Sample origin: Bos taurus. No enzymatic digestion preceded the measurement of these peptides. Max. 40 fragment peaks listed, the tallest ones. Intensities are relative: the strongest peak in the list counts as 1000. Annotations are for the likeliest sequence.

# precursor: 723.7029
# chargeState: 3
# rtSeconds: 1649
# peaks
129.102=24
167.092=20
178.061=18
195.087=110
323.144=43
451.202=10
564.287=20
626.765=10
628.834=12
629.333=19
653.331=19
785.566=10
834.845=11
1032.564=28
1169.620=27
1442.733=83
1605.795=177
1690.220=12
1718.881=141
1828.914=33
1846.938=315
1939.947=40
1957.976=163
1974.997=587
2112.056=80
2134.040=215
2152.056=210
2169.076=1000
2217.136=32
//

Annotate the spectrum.
mz,ion
1032.56,y9
1169.62,y10 +H
628.83,y11++ +S
1442.73,y12 +W
1605.80,y13 +Y
1718.88,y14 +L
1846.94,y15 +Q
1975.00,y16 +Q
2112.06,y17 +H
195.09,b2 +GH
323.14,b3 +Q
451.20,b4 +Q
564.29,b5 +L
1828.91,y15-H2O
1957.98,y16-NH3
167.09,a2
2169.08,parent

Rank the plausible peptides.
GHQQLYWSHPRKFGQGSR
Confidence: almost certain, 99%

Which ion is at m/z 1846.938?
At m/z 1846.938: y15, corresponding to the last 15 residues (QLYWSHPRKFGQGSR), charge 1+.

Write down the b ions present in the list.
b2, b3, b4 and b5.

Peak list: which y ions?
y9, y10, y11, y12, y13, y14, y15, y16 and y17.